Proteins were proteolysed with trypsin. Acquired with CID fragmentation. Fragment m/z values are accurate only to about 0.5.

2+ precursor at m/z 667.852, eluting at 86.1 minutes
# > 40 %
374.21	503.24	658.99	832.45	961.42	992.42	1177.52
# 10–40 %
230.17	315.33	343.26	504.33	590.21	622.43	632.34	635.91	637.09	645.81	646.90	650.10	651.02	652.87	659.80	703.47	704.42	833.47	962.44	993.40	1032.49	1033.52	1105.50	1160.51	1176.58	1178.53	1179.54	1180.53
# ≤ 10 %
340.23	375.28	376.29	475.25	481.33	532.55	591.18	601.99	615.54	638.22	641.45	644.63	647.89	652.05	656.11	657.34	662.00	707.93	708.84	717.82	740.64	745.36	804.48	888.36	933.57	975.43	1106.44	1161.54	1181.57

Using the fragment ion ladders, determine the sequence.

In neutral form, the 2+ precursor at m/z 667.852 has a mass of 1333.689 Da.

y series, reading in from the C-terminus, initial value water plus a proton (19.018):
y 374.21: +355.19 = residues not identified by this step
y 632.34: +258.13 = maybe E + E
y 745.36: +113.02 = L/I
y 992.42: +247.06 = possibly C(+57.02) + S (order not shown)
Last y ion to whole peptide (MH+): 342.28 = L/I with the terminal +229.16

b series, read from the N-terminus, beginning at a proton (1.007):
b1 343.26: +342.25 = L/I with the terminal +229.16
b3 590.21: +246.95 = possibly C(+57.02) + S (order not shown)
b4 703.47: +113.26 = L/I
b6 961.42: +257.95 = maybe E + E
b7 1032.49: +71.07 = A
b8 1160.51: +128.02 = Q
The last b ion falls 156.18 short of MH+ minus water, which corresponds to R

Sequence with mass gaps: (tmt)-L<246.95>L<257.95>AQR. Each L may be isoleucine.

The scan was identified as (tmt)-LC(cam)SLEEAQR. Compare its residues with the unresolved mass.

C(cam)S weighs 247.063, for the gap of 246.95.
EE weighs 258.085, for the gap of 257.95.
Calculated mass 1333.686 Da; observed 1333.689 Da.

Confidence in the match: 0.99
Assigned peaks:
315.33,a1
343.26,b1
374.21,y3
375.28,y3 iso1
475.25,a2
503.24,y4 or b2
590.21,b3
591.18,b3 iso1
632.34,y5
658.99,precursor-H2O++
703.47,b4
704.42,b4 iso1
745.36,y6
804.48,a5
832.45,y7 or b5
961.42,b6
962.44,b6 iso1
975.43,y8-NH3
992.42,y8
993.40,y8 iso1
1032.49,b7
1033.52,b7 iso1
1160.51,b8
1161.54,b8 iso1